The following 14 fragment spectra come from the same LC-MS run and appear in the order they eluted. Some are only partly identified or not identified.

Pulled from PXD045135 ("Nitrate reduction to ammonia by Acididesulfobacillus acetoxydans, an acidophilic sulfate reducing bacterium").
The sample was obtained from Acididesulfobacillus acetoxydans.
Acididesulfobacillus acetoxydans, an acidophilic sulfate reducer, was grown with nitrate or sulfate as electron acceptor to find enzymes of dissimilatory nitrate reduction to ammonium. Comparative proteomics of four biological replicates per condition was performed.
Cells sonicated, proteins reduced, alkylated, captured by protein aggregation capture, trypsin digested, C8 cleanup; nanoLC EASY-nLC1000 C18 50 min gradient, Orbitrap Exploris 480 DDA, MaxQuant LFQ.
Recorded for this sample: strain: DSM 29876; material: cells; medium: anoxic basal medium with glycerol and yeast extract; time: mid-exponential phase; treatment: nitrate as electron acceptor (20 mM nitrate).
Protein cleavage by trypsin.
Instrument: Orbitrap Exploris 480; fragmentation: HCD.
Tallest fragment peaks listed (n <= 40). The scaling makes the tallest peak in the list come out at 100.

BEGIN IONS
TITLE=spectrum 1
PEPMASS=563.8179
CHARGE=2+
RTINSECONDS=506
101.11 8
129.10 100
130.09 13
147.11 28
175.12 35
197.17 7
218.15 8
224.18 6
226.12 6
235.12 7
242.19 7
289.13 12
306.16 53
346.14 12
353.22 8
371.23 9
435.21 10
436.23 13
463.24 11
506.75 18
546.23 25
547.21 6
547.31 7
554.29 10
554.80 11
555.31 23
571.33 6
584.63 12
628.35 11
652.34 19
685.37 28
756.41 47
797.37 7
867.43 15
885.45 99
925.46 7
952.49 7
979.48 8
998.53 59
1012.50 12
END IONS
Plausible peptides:
- KLEAGGPGIER [confident]
Modifications: none | Calculated mass: 1125.6142 Da | Precursor error: +6.2 ppm | Share of listed intensity explained: 50% | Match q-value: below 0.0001 | Neutral mass: 1125.621 Da | Order not shown by the fragments: G6-E10
Marked peaks:
- a1, 101.11
- y1, 175.12
- b2-H2O, 224.18
- b2, 242.19
- y6-NH3 2+, 306.16
- b3-H2O, 353.22
- b3, 371.23
- precursor-NH3 2+, 555.31
- y6, 628.35
- y7, 685.37
- y8, 756.41
- y9, 885.45
- y10, 998.53

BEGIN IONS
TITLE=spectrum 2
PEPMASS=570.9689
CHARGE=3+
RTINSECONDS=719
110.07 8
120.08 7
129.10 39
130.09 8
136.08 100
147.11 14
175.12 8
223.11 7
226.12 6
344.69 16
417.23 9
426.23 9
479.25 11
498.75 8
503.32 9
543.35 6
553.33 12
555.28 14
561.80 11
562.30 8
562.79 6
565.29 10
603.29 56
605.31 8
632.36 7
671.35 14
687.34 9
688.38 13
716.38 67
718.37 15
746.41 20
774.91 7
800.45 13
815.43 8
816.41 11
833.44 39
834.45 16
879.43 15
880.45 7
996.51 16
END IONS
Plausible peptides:
- KGLYEPAHGSAPDIAGK [possible]
Neutral mass: 1709.885 Da
Marked peaks:
- imm. H, 110.07
- y1-H2O, 129.10
- y1-NH3, 130.09
- imm. Y, 136.08
- y1, 147.11
- b6 2+, 344.69
- precursor-NH3 3+, 565.29
- b6-NH3, 671.35
- b6, 688.38
- y9, 815.43
- b8-NH3, 879.43
Probable co-eluting peptide: YGRPEIYSNEDKIK (3+), giving y4 503.32, b5 603.29, y5 632.36, b6 716.38, y6 746.41, y7 833.44

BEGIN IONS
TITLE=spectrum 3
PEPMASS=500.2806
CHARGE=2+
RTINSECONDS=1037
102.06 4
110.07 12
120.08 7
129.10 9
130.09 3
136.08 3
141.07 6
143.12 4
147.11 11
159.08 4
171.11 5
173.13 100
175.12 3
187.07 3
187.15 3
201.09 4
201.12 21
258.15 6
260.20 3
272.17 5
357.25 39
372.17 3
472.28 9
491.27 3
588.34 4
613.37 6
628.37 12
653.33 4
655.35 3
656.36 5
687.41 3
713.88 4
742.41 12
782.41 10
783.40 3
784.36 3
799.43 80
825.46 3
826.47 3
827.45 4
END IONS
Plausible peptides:
- SLGNGVDPLK [confident]
Modifications: none | Calculated mass: 998.5397 Da | Precursor error: +7.0 ppm | Share of listed intensity explained: 76% | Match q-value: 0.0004 | Neutral mass: 998.547 Da | Order not shown by the fragments: S1-L2, G5-V6
Marked peaks:
- y1-H2O, 129.10
- y1-NH3, 130.09
- internal LG-CO, 143.12
- y1, 147.11
- internal LG, 171.11
- a2, 173.13
- b2, 201.12
- b3, 258.15
- y2, 260.20
- y3, 357.25
- y4, 472.28
- precursor-H2O 2+, 491.27
- y6, 628.37
- y7, 742.41
- y8-NH3, 782.41
- y8, 799.43

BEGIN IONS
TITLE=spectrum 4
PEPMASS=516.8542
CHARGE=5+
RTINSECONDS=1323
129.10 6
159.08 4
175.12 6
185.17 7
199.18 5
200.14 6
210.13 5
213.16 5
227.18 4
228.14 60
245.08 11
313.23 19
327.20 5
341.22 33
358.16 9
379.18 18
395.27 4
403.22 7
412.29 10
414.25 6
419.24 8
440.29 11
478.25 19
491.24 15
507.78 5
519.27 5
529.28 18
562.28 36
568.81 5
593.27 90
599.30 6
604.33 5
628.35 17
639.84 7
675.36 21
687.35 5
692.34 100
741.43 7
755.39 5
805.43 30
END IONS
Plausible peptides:
- TGEIGPVMLGRDHHDVSGTDSPFR [possible]
Neutral mass: 2579.235 Da
Marked peaks:
- b2, 159.08
- y1, 175.12
- y3 2+, 210.13
- y3, 419.24
- y16 3+, 599.30
Probable co-eluting peptide: GGLLVDVGM(+15.99)R (2+), giving b3 228.14, b4 341.22, y3 379.18, b5 440.29, y4 478.25, y5 593.27, y6 692.34, y7 805.43

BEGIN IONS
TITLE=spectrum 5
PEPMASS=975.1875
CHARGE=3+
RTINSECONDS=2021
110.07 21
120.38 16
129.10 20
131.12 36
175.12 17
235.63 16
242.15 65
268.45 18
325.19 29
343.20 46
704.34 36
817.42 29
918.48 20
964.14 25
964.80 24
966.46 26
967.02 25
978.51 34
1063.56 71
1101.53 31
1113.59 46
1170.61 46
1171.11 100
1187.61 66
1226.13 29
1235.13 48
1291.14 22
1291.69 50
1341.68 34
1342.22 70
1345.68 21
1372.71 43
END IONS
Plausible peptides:
- LQTLQDVGLGYIHLGQPATTLSGGEAQR [probable]
Modifications: none | Calculated mass: 2922.5199 Da | Precursor error: +7.1 ppm | Share of listed intensity explained: 58% | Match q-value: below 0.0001 | Neutral mass: 2922.541 Da | Order not shown by the fragments: L1-Q2, L4-Q5, D6-V7, G8-L9, G10-L14, G15-Q16, P17-T19, S22-Q27
Marked peaks:
- imm. H, 110.07
- y1, 175.12
- b2, 242.15
- b3-H2O, 325.19
- b3, 343.20
- y7, 704.34
- y8, 817.42
- y9, 918.48
- y19 2+, 978.51
- y21 2+, 1063.56
- y23 2+, 1170.61
- y23 2+ 13C, 1171.11
- y12, 1187.61
- y24-NH3 2+, 1226.13
- y26 2+, 1341.68
- y14, 1372.71

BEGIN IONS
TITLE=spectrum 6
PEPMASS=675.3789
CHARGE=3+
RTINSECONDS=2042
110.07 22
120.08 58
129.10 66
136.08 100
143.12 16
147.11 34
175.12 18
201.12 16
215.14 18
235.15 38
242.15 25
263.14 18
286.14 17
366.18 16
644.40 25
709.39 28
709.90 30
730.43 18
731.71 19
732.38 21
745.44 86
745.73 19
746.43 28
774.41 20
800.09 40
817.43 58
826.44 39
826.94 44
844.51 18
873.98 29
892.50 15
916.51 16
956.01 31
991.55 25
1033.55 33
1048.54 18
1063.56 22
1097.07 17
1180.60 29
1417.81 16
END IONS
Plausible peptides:
- IQVEHPVTEFVTGLDLVK [probable]
Modifications: none | Calculated mass: 2023.0990 Da | Precursor error: +7.8 ppm | Share of listed intensity explained: 44% | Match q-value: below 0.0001 | Neutral mass: 2023.115 Da | Order not shown by the fragments: V3-H5, P6-E9, G13-V17
Marked peaks:
- imm. H, 110.07
- imm. F, 120.08
- y1-H2O, 129.10
- y1, 147.11
- b2, 242.15
- internal GLD, 286.14
- internal VEH, 366.18
- y6, 644.40
- y13 2+, 709.39
- y13 2+ 13C, 709.90
- y7, 745.44
- y8, 844.51
- y17 2+, 956.01
- b9, 1033.55
- b10, 1180.60
- y13, 1417.81

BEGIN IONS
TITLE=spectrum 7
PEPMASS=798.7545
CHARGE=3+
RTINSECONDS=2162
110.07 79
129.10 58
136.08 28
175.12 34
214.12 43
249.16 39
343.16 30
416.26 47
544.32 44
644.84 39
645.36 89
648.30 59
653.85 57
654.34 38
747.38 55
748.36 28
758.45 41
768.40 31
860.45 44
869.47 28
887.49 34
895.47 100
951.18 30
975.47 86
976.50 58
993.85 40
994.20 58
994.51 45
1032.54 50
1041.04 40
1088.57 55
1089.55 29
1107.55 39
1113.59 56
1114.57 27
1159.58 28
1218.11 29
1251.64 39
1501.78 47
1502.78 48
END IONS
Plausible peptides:
- YISDRFLPDKAIDLVDEAASR [probable]
Modifications: none | Calculated mass: 2393.2227 Da | Precursor error: +7.9 ppm | Share of listed intensity explained: 37% | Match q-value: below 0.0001 | Neutral mass: 2393.242 Da | Order not shown by the fragments: Y1-L7, P8-D9, D16-S20
Marked peaks:
- imm. Y, 136.08
- y1, 175.12
- a2, 249.16
- b11-H2O 2+, 644.84
- y6, 648.30
- b11 2+, 653.85
- y7, 747.38
- y8, 860.45
- b7, 895.47
- y9, 975.47
- y10, 1088.57
- b9-H2O, 1089.55
- b9, 1107.55
- y11, 1159.58
Probable co-eluting peptide: VNEMLARLPGFVNLHPYQPEELTQGALR (4+), giving b2 214.12, b3 343.16, y4 416.26, y5 544.32, y10 1113.59, y13 1501.78

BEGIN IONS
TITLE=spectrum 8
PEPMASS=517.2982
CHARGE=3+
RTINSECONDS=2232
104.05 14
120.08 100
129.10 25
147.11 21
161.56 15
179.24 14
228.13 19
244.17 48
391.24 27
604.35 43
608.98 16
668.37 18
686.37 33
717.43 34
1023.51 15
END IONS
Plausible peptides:
- KEEVLSFLNVFPK [confident]
Modifications: none | Calculated mass: 1548.8552 Da | Precursor error: +11.3 ppm | Share of listed intensity explained: 83% | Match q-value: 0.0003 | Neutral mass: 1548.873 Da | Order not shown by the fragments: K1-S6, N9-V10
Marked peaks:
- imm. F, 120.08
- y1-H2O, 129.10
- y1, 147.11
- internal LN, 228.13
- y2, 244.17
- y3, 391.24
- y5, 604.35
- b6-H2O, 668.37
- b6, 686.37
- y6, 717.43

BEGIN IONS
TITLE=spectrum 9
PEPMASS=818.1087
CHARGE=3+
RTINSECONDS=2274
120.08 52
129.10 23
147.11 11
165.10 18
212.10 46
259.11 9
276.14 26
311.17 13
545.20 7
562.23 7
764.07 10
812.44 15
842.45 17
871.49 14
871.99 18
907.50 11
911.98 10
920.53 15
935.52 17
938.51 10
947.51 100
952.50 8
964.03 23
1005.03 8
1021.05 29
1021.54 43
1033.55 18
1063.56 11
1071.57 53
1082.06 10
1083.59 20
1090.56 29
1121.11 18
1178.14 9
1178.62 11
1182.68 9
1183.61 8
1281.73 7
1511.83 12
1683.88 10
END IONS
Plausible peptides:
- PNVTNGGAGESLALLLEEADLRGR [probable]
Modifications: none | Calculated mass: 2451.2718 Da | Precursor error: +13.2 ppm | Share of listed intensity explained: 38% | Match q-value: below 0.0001 | Neutral mass: 2451.304 Da | Order not shown by the fragments: G7-A8, G9-R24
Marked peaks:
- b2, 212.10
- b3, 311.17
- precursor-NH3 3+, 812.44
- y16 2+, 871.49
- y16 2+ 13C, 871.99
- y18 2+, 935.52
- y19 2+, 964.03
- y20 2+, 1021.05
- y20 2+ 13C, 1021.54
- y21 2+, 1071.57
- y22 2+, 1121.11
- y23 2+, 1178.14

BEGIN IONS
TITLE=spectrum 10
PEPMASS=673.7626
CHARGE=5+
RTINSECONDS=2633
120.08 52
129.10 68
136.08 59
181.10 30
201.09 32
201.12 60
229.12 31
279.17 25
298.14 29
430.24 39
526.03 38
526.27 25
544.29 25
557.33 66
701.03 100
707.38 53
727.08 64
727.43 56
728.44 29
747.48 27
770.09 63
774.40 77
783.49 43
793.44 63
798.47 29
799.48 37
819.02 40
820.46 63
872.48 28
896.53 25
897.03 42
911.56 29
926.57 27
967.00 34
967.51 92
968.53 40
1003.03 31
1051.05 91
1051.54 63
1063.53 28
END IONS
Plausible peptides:
- DLLEHVIFPTVPAELLDEHTKYFINPTGR [probable]
Modifications: none | Calculated mass: 3363.7503 Da | Precursor error: +7.8 ppm | Share of listed intensity explained: 41% | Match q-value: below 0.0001 | Neutral mass: 3363.777 Da | Order not shown by the fragments: D1-L2, L3-V6, F8-V11, P12-A13, E14-K21, Y22-I24, P26-R29
Marked peaks:
- imm. F, 120.08
- imm. Y, 136.08
- a2, 201.12
- b2, 229.12
- internal PAE, 298.14
- y4, 430.24
- y5-H2O, 526.27
- y5, 544.29
- y18 3+, 701.03
- b6, 707.38
- b7, 820.46
- y16 2+, 967.00
- y8, 967.51
- y18 2+, 1051.05

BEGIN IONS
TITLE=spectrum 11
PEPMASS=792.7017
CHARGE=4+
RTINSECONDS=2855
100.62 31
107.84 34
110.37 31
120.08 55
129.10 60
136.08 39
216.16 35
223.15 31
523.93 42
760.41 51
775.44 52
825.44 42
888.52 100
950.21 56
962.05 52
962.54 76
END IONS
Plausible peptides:
- KIM(+15.99)APYPLTTIFPELGEPLGEVLLRPTR [possible]
Neutral mass: 3166.778 Da
Marked peaks:
- imm. F, 120.08
- imm. Y, 136.08
- y16 2+, 888.52
- y17 2+, 962.05

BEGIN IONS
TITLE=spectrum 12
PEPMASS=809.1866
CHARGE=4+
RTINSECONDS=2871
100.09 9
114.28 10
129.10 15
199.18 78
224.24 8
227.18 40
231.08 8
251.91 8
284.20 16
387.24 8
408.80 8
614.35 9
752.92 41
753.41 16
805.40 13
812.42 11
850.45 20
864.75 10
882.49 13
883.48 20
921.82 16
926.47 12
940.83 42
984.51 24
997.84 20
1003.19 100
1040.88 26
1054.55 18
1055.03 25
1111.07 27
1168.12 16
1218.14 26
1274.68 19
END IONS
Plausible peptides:
- ILGMGDVLTLIEKAQQAFDEKKAAEMQQK [probable]
Modifications: none | Calculated mass: 3232.6836 Da | Precursor error: +10.4 ppm | Share of listed intensity explained: 55% | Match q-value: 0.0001 | Neutral mass: 3232.717 Da | Order not shown by the fragments: M4-V7, T9-L10, E12-K22, A23-K29
Marked peaks:
- y1-H2O, 129.10
- a2, 199.18
- b2, 227.18
- b3, 284.20
- y7, 805.40
- y21 3+, 812.42
- b9-H2O, 882.49
- y27 3+, 1003.19
- y28 3+, 1040.88
- y18 2+, 1054.55
- y19 2+, 1111.07
- y21 2+, 1218.14
- y22 2+, 1274.68

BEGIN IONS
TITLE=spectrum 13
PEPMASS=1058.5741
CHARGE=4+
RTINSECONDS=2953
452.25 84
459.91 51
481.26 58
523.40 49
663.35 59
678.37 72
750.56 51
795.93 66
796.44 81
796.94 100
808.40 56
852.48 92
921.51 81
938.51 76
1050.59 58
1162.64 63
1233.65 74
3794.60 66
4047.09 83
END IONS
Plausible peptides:
- GKDLVDHQVAVAPFLIIVNNDVPVDNLSQAQLQDIFTGK [possible]
Neutral mass: 4230.267 Da
Marked peaks:
- y4, 452.25
- b15 2+, 795.93
- b16 2+, 852.48
- y8, 921.51
- b11, 1162.64
- b12, 1233.65

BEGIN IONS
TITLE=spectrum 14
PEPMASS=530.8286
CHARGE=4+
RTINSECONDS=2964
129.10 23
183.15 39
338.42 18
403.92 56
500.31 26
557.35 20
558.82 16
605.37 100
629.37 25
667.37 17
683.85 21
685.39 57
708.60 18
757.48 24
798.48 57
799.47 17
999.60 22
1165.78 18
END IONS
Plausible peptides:
- KVSAIADILPILEKVVQAGR [probable]
Modifications: none | Calculated mass: 2119.2729 Da | Precursor error: +5.8 ppm | Share of listed intensity explained: 67% | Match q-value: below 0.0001 | Neutral mass: 2119.285 Da | Order not shown by the fragments: K1-D7, P10-I11, L12-E13, V15-R20
Marked peaks:
- y11 3+, 403.92
- y9 2+, 500.31
- y11 2+, 605.37
- y6, 629.37
- b7-H2O, 667.37
- b7, 685.39
- y7, 757.48
- b8, 798.48
- y9, 999.60